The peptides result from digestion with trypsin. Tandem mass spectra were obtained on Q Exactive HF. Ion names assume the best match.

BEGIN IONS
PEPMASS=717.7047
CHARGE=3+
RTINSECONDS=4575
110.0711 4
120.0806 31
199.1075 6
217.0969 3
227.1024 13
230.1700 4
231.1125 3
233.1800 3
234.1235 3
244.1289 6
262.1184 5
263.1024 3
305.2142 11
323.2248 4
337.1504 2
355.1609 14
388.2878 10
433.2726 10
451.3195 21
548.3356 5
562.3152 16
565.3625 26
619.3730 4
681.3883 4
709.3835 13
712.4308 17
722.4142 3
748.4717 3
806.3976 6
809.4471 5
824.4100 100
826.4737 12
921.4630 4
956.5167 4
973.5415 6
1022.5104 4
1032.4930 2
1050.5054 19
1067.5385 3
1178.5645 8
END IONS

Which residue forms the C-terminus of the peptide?
K = lysine.

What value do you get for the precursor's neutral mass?
2150.092 Da, which is the difference m/z − 1.00728 multiplied by 3.

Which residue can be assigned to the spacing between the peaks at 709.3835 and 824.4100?
The two peaks differ by 115.0265; this matches aspartate (D), residue mass 115.0269.

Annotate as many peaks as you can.
451.3195  y1+
565.3625  y2+
712.4308  y3+
826.4737  y4+
973.5415  y5+
433.2726  b1+
562.3152  b2+
709.3835  b3+
824.4100  b4+
921.4630  b5+
1050.5054  b6+
1178.5645  b7+
548.3356  y2-NH3+
809.4471  y4-NH3+
956.5167  y5-NH3+
806.3976  b4-H2O+
1032.4930  b6-H2O+
681.3883  a3+
1022.5104  a6+
199.1075  internal-PE-CO
227.1024  internal-PE
234.1235  internal-FN-CO
262.1184  internal-FN
263.1024  internal-FD
337.1504  internal-PEQ-H2O
355.1609  internal-PEQ
120.0806  immonium F
305.2142  whole tag

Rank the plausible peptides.
1. (tmtpro)-QEFDPEQFNFNK(tmtpro) [firm, 99%]

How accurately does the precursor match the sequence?
Computed m/z 717.7049, giving -0.3 ppm error.